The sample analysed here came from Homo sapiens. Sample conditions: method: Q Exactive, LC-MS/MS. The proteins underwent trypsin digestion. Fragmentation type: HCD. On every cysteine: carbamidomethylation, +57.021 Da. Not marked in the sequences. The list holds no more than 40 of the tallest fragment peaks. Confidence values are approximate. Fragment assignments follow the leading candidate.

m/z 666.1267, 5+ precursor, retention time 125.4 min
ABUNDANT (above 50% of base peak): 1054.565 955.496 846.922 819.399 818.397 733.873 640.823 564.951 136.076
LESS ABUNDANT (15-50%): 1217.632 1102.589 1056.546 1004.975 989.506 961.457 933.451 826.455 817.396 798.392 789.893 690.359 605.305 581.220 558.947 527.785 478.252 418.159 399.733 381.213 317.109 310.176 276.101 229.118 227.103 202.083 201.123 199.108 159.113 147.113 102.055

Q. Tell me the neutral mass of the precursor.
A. First m/z − 1.00728, then × 5: 3325.597 Da.

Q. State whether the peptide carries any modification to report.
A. No, nothing to report.

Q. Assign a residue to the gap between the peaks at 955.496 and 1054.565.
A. Measured gap 99.069 versus residue mass 99.068: a match to valine (V).

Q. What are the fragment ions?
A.
| m/z | ion |
|---|---|
| 102.055 | imm(E) |
| 136.076 | imm(Y) |
| 147.113 | y(1) |
| 199.108 | PE-CO internal |
| 201.123 | SL internal |
| 202.083 | b(2) |
| 227.103 | PE internal |
| 229.118 | EV internal |
| 310.176 | y(2) |
| 317.109 | SGGD internal |
| 478.252 | b(8)^2+ |
| 527.785 | b(9)^2+ |
| 564.951 | y(15)^3+ |
| 605.305 | y(10)^2+ |
| 640.823 | y(11)^2+ |
| 690.359 | y(12)^2+ |
| 733.873 | y(13)^2+ |
| 798.392 | y(14)^2+ |
| 826.455 | b(7) |
| 846.922 | y(15)^2+ |
| 955.496 | b(8) |
| 961.457 | y(18)^2+ |
| 1004.975 | y(19)^2+ |
| 1054.565 | b(9) |
| 1217.632 | b(10) |

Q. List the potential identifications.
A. SNINRQLEVYTSGGDPESVAGEYGRHSLYK (99%)

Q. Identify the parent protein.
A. Eukaryotic translation initiation factor 3 subunit L (EIF3L, Q9Y262), residues 238 to 267.

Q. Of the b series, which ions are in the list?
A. b2, b7, b8, b9 and b10.

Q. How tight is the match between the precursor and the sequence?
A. The error is +0.2 ppm relative to the theoretical m/z of 666.1265.

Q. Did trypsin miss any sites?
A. Yes; the enzyme missed 2, after R5 and R25.